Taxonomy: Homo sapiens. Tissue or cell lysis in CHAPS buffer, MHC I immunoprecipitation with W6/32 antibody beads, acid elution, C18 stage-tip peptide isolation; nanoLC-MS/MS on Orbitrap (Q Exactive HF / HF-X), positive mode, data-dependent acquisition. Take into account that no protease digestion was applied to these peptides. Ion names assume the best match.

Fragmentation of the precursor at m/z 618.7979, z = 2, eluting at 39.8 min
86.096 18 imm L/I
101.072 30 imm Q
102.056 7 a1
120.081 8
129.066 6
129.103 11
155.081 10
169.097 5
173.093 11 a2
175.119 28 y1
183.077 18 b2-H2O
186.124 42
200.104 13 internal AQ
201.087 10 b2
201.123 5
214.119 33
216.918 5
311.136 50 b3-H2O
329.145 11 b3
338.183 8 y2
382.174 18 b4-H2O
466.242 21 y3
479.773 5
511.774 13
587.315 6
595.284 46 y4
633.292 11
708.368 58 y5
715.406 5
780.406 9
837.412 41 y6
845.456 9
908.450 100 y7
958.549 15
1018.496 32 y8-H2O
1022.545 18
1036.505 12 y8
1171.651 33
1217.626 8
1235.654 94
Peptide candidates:
* EAQAEIEQYR - near certain
Formula: C52H81N15O20; Monoisotopic mass: 1235.5782 Da; Precursor mass error: +2.4 ppm; Share of listed intensity explained: 60%; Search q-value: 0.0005; Protein match: V-type proton ATPase subunit G 1 (ATP6V1G1, O75348); Position in protein: 39-48; Residues the ladder does not order: E1-A2